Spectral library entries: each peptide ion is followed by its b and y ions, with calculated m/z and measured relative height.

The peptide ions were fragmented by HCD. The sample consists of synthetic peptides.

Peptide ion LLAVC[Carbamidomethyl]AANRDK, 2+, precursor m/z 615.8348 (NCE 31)
147.113;5 y(1)
227.175;65 b(2)
262.140;2 y(2)
298.213;60 b(3)
397.281;5 b(4)
417.698;27 y(7)(2+)
467.232;24 y(8)(2+)
502.751;56 y(9)(2+)
532.284;8 y(4)
559.293;22 y(10)(2+)
603.321;18 y(5)
674.358;36 y(6)
834.389;100 y(7)
933.457;40 y(8)
1004.494;71 y(9)
1084.557;4 b(10)
1117.578;5 y(10)

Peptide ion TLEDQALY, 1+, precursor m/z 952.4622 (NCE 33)
182.081;18 y(1)
215.139;100 b(2)
295.165;13 y(2)
344.182;47 b(3)
459.209;55 b(4)
587.267;28 b(5)
658.304;84 b(6)

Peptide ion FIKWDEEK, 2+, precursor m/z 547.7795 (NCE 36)
147.113;25 y(1)
261.160;8 b(2)
276.155;28 y(2)
389.255;1 b(3)
405.198;17 y(3)
417.703;18 y(6)(2+)
474.245;5 y(7)(2+)
520.225;39 y(4)
575.334;5 b(4)
690.361;3 b(5)
706.304;96 y(5)
819.404;2 b(6)
834.399;100 y(6)
947.483;12 y(7)

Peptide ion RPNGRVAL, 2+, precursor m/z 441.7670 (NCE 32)
132.102;24 y(1)
203.139;21 y(2)
254.161;3 b(2)
291.167;34 b(5)(2+)
363.716;17 y(7)(2+)
368.204;7 b(3)
376.220;21 b(7)(2+)
425.226;3 b(4)
515.330;7 y(5)
629.373;21 y(6)
726.426;100 y(7)

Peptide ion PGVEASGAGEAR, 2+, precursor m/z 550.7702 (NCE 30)
155.081;72 b(2)
175.119;5 y(1)
246.156;34 y(2)
254.150;56 b(3)
383.193;47 b(4)
432.220;14 y(4)
454.230;26 b(5)
503.257;11 y(5)
541.262;23 b(6)
560.279;45 y(6)
647.311;79 y(7)
718.348;92 y(8)
847.390;100 y(9)
855.384;7 b(10)
946.459;25 y(10)
1003.480;59 y(11)